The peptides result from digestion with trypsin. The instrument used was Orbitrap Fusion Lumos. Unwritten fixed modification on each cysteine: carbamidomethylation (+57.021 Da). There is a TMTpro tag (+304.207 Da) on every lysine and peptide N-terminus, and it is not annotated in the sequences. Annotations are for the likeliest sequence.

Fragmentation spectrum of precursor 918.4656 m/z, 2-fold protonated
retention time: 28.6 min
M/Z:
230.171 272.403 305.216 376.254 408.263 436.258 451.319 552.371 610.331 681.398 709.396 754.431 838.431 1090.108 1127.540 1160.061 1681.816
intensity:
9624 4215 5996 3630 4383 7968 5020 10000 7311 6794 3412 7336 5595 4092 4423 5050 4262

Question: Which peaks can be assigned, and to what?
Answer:
- y1 +K, 451.319
- y2 +T, 552.371
- y4 +SD, 754.431
- y7 +EED, 1127.540
- b1 +M, 436.258
- b3 +SS, 610.331
- b4 +V, 709.396
- b5 +E, 838.431
- a1, 408.263
- a4, 681.398
- intact tag, 305.216

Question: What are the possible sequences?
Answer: {"MSSVEEDSDTK": "near certain, 99%"}

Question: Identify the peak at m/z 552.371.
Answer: It is y2 at m/z 552.371: the last 2 residues (TK), charge 1+.

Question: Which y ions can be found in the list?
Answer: y1, y2, y4 and y7.